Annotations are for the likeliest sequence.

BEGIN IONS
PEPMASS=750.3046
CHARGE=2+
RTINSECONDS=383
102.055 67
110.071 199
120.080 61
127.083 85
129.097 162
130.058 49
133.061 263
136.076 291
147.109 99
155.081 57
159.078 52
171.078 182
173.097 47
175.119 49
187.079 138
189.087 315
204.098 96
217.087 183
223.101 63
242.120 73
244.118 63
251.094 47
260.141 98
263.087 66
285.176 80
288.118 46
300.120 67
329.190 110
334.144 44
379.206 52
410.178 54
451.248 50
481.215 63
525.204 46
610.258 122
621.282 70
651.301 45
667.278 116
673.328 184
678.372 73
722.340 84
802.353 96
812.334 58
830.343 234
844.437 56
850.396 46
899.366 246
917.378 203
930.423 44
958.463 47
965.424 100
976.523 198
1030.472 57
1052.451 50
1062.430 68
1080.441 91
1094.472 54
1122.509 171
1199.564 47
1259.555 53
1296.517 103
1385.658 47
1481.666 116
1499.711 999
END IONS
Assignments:
m/z 133.061: y1
m/z 204.098: y2
m/z 410.178: b4
m/z 481.215: b5
m/z 610.258: b6
m/z 667.278: b7
m/z 334.144: b7^2
m/z 830.343: b8
m/z 917.378: b9
m/z 1080.441: b10
m/z 1296.517: b12
m/z 812.334: b8-18
m/z 899.366: b9-18
m/z 1062.430: b10-18
m/z 802.353: a8
m/z 1052.451: a10
m/z 288.118: internal TDA
m/z 102.055: imm(E)
m/z 110.071: imm(H)
m/z 136.076: imm(Y)
Candidate sequences:
1) HSGQAEGYSYTDAN - 99%
Modifications: none; Chemical formula: C62H86N18O26; Neutral mass: 1498.595 Da; Specificity: one end was not made by the enzyme; Stretches of unproven order: H1-Q4, T11-D12

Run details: The proteins underwent trypsin digestion.